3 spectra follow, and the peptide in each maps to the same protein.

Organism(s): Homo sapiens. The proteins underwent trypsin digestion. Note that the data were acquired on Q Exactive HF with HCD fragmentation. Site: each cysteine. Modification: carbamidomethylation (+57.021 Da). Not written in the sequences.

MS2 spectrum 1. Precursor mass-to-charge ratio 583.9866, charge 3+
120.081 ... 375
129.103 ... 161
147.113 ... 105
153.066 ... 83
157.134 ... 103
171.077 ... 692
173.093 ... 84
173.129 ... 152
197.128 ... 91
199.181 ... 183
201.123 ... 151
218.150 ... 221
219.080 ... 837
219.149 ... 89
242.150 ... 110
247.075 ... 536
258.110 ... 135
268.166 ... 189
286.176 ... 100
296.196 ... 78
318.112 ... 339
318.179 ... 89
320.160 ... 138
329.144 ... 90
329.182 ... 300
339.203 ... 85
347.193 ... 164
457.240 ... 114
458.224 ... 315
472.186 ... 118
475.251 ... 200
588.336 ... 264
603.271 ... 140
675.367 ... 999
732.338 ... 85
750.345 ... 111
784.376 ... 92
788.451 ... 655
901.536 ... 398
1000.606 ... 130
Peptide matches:
- DMALTAFVLISLQEAK | 0.99
Ions assigned:
120.081 ... 375 Imm-F
129.103 ... 161 y1-H2O
147.113 ... 105 y1
153.066 ... 83 ?
157.134 ... 103 ?
171.077 ... 692 ?
173.093 ... 84 internal TA
173.129 ... 152 ?
197.128 ... 91 ?
199.181 ... 183 ?
201.123 ... 151 y2-NH3
218.150 ... 221 y2
219.080 ... 837 a2
219.149 ... 89 ?
242.150 ... 110 internal LQ
247.075 ... 536 b2
258.110 ... 135 internal QE
268.166 ... 189 internal ALT-H2O
286.176 ... 100 internal ALT
296.196 ... 78 ?
318.112 ... 339 b3
318.179 ... 89 internal AFV
320.160 ... 138 internal TAF
329.144 ... 90 internal QEA
329.182 ... 300 y3-H2O
339.203 ... 85 ?
347.193 ... 164 y3
457.240 ... 114 y4-H2O
458.224 ... 315 y4-NH3
472.186 ... 118 ?
475.251 ... 200 y4
588.336 ... 264 y5
603.271 ... 140 ?
675.367 ... 999 y6
732.338 ... 85 b7-H2O
750.345 ... 111 b7
784.376 ... 92 ?
788.451 ... 655 y7
901.536 ... 398 y8
1000.606 ... 130 y9

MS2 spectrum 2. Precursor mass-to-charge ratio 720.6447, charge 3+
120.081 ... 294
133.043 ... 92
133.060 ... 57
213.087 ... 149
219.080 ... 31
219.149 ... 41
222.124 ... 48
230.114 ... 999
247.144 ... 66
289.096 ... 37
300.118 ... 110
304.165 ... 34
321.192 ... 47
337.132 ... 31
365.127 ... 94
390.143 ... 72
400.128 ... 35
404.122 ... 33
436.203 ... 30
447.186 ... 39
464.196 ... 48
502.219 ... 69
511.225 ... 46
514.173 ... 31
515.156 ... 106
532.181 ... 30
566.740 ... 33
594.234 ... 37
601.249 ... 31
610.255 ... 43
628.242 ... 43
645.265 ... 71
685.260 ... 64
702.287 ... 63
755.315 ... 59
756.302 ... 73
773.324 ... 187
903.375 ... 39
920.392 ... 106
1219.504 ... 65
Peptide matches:
- QCQDLGAFTESMVVFGCPN | 0.99
Ions assigned:
120.081 ... 294 Imm-F
133.043 ... 92 Imm-C(cam)
133.060 ... 57 y1
213.087 ... 149 y2-NH3
219.080 ... 31 internal SM
219.149 ... 41 internal VF-CO
222.124 ... 48 ?
230.114 ... 999 y2
247.144 ... 66 internal VF
289.096 ... 37 b2
300.118 ... 110 ?
304.165 ... 34 internal VFG
321.192 ... 47 ?
337.132 ... 31 ?
365.127 ... 94 internal FGC
390.143 ... 72 y3
400.128 ... 35 b3-NH3
404.122 ... 33 internal CQD
436.203 ... 30 ?
447.186 ... 39 ?
464.196 ... 48 internal VFGC
502.219 ... 69 ?
511.225 ... 46 ?
514.173 ... 31 b4-H2O
515.156 ... 106 b4-NH3
532.181 ... 30 b4
566.740 ... 33 ?
594.234 ... 37 y5
601.249 ... 31 ?
610.255 ... 43 ?
628.242 ... 43 b5-NH3
645.265 ... 71 b5
685.260 ... 64 b6-NH3
702.287 ... 63 b6
755.315 ... 59 b7-H2O
756.302 ... 73 b7-NH3
773.324 ... 187 b7
903.375 ... 39 ?
920.392 ... 106 b8
1219.504 ... 65 b11-H2O

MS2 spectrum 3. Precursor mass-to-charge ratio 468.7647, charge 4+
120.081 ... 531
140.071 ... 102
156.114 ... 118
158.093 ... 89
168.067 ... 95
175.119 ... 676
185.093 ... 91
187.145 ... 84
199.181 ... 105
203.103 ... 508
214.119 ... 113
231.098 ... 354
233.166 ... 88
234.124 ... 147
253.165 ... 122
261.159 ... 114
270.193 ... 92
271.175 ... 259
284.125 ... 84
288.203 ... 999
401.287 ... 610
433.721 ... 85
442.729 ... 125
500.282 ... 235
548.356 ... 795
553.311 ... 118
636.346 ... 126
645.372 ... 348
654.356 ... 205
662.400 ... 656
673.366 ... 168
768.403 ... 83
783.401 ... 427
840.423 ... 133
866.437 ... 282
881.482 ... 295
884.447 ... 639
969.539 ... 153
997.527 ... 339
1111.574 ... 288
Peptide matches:
- TELRPGETLNVNFLLR | 0.99
Ions assigned:
120.081 ... 531 Imm-F
140.071 ... 102 ?
156.114 ... 118 ?
158.093 ... 89 y1-NH3
168.067 ... 95 ?
175.119 ... 676 y1
185.093 ... 91 ?
187.145 ... 84 ?
199.181 ... 105 ?
203.103 ... 508 a2
214.119 ... 113 internal NV
231.098 ... 354 b2
233.166 ... 88 internal FL-CO
234.124 ... 147 ?
253.165 ... 122 ?
261.159 ... 114 internal FL
270.193 ... 92 y2-H2O
271.175 ... 259 y2-NH3
284.125 ... 84 internal PGE
288.203 ... 999 y2
401.287 ... 610 y3
433.721 ... 85 b8-H2O²⁺
442.729 ... 125 b8²⁺
500.282 ... 235 b4
548.356 ... 795 y4
553.311 ... 118 ?
636.346 ... 126 b6-H2O
645.372 ... 348 y5-NH3
654.356 ... 205 b6
662.400 ... 656 y5
673.366 ... 168 ?
768.403 ... 83 ?
783.401 ... 427 b7
840.423 ... 133 ?
866.437 ... 282 b8-H2O
881.482 ... 295 ?
884.447 ... 639 b8
969.539 ... 153 a9
997.527 ... 339 b9
1111.574 ... 288 b10

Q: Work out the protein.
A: Complement C3 (C3, P01024).